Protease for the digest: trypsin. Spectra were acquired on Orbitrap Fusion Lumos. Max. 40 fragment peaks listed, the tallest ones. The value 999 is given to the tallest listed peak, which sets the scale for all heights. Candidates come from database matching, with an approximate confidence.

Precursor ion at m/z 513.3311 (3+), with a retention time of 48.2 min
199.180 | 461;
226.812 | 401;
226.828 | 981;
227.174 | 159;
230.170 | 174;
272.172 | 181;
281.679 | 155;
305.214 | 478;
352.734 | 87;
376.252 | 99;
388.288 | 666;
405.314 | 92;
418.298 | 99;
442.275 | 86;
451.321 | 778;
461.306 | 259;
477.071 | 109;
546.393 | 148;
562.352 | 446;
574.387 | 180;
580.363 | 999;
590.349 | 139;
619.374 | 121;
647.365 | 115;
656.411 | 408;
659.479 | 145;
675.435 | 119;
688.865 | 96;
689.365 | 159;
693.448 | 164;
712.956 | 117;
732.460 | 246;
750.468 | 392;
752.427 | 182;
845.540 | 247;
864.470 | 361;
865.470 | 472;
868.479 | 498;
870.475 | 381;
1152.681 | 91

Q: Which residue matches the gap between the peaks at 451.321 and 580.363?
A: A residue mass of 129.043, that of glutamate (E), matches the observed gap of 129.042.

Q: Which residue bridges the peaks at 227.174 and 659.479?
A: Observed 432.305, residue mass 432.302, matched to lysine (K) with a TMTpro tag.

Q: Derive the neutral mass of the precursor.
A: 1536.971 Da [(m/z − 1.00728) × 3].

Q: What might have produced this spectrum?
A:
1) ILK(+304.21)EGIEK(+304.21) (near certain, 99%)

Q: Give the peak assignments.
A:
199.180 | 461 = a2+;
226.812 | 401 = ?;
226.828 | 981 = ?;
227.174 | 159 = b2+;
230.170 | 174 = ?;
272.172 | 181 = ?;
281.679 | 155 = y2-H2O++;
305.214 | 478 = whole tag;
352.734 | 87 = ?;
376.252 | 99 = ?;
388.288 | 666 = ?;
405.314 | 92 = ?;
418.298 | 99 = ?;
442.275 | 86 = ?;
451.321 | 778 = y1+;
461.306 | 259 = ?;
477.071 | 109 = ?;
546.393 | 148 = LK(+304.21) internal;
562.352 | 446 = y2-H2O+;
574.387 | 180 = ?;
580.363 | 999 = y2+;
590.349 | 139 = ?;
619.374 | 121 = K(+304.21)EG internal;
647.365 | 115 = ?;
656.411 | 408 = y6++;
659.479 | 145 = b3+;
675.435 | 119 = y3-H2O+;
688.865 | 96 = ?;
689.365 | 159 = ?;
693.448 | 164 = y3+;
712.956 | 117 = y7++;
732.460 | 246 = y4-H2O+;
750.468 | 392 = y4+;
752.427 | 182 = ?;
845.540 | 247 = b5+;
864.470 | 361 = ?;
865.470 | 472 = ?;
868.479 | 498 = ?;
870.475 | 381 = ?;
1152.681 | 91 = ?

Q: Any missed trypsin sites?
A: 1 altogether: after K3.

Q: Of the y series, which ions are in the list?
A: y1, y2, y3, y4, y6 and y7.